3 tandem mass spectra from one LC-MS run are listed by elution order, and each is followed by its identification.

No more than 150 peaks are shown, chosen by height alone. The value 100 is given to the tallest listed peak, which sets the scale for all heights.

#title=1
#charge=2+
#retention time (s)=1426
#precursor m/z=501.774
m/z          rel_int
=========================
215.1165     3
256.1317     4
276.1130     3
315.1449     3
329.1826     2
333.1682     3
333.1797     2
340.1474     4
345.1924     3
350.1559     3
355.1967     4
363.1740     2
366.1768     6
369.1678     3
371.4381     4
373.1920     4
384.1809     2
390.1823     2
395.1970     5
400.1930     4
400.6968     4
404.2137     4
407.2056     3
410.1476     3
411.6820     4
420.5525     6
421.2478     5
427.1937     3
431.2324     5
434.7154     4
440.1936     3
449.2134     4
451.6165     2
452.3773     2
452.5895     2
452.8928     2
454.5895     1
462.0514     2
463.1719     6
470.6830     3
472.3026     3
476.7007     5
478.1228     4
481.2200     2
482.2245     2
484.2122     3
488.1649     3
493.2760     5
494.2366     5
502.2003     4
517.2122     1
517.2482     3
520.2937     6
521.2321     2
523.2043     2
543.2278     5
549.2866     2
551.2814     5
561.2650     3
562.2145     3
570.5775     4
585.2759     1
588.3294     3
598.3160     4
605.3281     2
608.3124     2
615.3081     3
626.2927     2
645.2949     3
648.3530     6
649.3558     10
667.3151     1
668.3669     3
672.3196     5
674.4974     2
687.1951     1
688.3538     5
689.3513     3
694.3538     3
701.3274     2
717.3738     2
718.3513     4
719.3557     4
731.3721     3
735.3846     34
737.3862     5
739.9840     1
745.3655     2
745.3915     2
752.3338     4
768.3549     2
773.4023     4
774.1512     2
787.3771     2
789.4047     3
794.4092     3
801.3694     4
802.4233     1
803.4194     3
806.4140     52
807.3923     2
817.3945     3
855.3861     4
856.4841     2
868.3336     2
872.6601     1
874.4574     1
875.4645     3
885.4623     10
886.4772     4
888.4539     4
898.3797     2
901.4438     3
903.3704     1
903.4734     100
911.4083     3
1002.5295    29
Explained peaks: int PAS 256.1317 | int SQL 329.1826 | b_4 355.1967 | int QLM 373.1920 | y_3-NH3 390.1823 | y_7-NH3^2 395.1970 | y_3 407.2056 | y_4 520.2937 | y_5 648.3530 | y_6-H2O 717.3738 | y_6-NH3 718.3513 | y_6 735.3846 | y_7-NH3 789.4047 | y_7 806.4140 | y_8-H2O 885.4623 | y_8 903.4734
Candidate peptides:
* VPASQLMTR	high

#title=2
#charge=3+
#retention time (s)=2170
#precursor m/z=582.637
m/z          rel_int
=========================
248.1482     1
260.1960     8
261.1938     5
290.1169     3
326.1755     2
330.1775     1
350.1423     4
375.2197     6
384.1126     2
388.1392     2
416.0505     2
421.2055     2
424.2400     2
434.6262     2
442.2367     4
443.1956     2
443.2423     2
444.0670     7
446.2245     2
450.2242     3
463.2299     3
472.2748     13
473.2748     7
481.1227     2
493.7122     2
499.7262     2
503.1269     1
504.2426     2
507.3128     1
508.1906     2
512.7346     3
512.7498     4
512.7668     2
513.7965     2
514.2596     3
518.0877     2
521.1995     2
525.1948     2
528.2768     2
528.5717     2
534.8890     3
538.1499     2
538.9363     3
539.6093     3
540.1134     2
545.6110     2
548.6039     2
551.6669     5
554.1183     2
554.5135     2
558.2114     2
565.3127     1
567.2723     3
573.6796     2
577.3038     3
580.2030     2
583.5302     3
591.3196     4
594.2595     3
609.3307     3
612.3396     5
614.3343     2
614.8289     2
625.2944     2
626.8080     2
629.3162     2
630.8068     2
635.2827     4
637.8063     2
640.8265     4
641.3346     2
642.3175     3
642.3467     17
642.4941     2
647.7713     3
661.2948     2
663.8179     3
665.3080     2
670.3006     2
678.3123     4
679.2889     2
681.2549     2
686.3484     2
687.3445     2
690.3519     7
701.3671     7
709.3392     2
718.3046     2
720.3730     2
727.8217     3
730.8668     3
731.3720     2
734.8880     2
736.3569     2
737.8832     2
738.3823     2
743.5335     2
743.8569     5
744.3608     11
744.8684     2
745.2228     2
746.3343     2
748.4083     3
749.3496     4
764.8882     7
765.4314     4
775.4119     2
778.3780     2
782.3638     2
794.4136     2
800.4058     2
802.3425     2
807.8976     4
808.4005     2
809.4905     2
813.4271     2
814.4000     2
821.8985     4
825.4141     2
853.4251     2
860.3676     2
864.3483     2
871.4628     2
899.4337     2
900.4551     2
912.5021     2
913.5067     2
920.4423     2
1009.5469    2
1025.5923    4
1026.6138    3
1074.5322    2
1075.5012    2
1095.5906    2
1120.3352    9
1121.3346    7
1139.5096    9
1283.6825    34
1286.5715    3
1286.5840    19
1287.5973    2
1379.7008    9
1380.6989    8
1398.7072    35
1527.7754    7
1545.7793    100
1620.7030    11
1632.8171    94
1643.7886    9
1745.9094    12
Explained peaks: y_2 260.1960 | b_3-H2O 330.1775 | int HPD 350.1423 | y_3 375.2197 | int HPDI 463.2299 | y_4 472.2748 | y_4 iso1 473.2748 | y_5-H2O 591.3196 | y_5 609.3307 | b_11^2 637.8063 | y_11^2 642.3467 | b_12^2 686.3484 | b_13^2 743.8569 | y_6-NH3 748.4083 | y_13-NH3^2 764.8882 | y_6 765.4314 | b_14^2 800.4058 | y_14-H2O^2 807.8976 | y_14-H2O^2 iso1 808.4005 | y_7 912.5021 | y_8 1025.5923 | y_9-NH3 1095.5906 | y_11 1283.6825 | y_12 1398.7072 | y_13-H2O 1527.7754 | y_13 1545.7793 | y_14 1632.8171
Candidate peptides:
* LSFDGNSLFRHPDIK	high

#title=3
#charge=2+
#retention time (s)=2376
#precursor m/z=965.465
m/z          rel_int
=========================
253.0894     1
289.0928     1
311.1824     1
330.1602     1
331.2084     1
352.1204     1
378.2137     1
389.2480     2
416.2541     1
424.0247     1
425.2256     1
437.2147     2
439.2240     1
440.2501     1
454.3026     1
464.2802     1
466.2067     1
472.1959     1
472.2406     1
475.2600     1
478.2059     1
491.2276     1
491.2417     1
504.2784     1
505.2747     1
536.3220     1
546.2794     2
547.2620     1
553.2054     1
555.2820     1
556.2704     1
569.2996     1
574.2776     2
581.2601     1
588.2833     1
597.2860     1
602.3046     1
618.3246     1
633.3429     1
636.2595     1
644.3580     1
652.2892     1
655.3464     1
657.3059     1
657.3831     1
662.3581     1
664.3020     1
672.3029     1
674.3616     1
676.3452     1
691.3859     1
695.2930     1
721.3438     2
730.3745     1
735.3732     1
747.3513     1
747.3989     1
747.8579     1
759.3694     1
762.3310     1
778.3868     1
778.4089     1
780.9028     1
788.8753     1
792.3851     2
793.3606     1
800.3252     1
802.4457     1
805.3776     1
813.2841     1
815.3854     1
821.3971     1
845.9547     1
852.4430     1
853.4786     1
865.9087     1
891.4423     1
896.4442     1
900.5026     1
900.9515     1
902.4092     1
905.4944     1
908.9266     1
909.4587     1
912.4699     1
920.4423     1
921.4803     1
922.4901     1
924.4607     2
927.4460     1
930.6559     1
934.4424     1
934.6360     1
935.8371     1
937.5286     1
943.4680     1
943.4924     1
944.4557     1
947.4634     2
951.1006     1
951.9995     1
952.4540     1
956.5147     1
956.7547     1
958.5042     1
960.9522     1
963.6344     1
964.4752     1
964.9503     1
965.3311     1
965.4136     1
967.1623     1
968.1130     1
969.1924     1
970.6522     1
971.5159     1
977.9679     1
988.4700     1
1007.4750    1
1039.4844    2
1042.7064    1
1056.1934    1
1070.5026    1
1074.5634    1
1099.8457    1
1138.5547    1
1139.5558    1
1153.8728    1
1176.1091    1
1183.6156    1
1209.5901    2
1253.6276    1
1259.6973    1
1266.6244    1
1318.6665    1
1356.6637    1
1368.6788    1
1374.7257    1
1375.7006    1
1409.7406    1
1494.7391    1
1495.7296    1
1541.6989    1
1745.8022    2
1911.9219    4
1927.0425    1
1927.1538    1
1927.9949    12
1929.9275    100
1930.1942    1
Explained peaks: y_3 389.2480 | b_4 437.2147 | y_4 504.2784 | a_5 546.2794 | b_5-H2O 556.2704 | b_5 574.2776 | y_5 664.3020 | b_6 721.3438 | y_12^2 747.3513 | y_6-H2O 759.3694 | b_13-H2O^2 762.3310 | b_7 792.3851 | b_8 891.4423 | y_15^2 908.9266 | y_7 924.4607 | b_9-H2O 988.4700 | y_8 1039.4844 | y_9 1138.5547 | y_9 iso1 1139.5558 | y_10 1209.5901 | b_11 1266.6244 | y_11 1356.6637 | b_13 1541.6989 | y_14 1745.8022 | precursor 1929.9275
Candidate peptides:
* IAHDHFAVDFIC[Carbamidomethyl]DTLR	fairly high

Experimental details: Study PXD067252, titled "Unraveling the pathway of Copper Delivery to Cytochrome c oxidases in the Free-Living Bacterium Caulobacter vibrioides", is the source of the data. This one is from Caulobacter vibrioides NA1000. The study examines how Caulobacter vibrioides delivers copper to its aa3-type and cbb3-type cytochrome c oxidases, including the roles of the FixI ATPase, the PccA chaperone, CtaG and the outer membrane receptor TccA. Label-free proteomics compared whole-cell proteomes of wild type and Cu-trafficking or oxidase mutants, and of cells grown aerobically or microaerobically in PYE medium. Experimental condition: strain: NA1000; material: whole cells. Peptides were generated by digestion with trypsin. Acquisition was done on timsTOF Pro.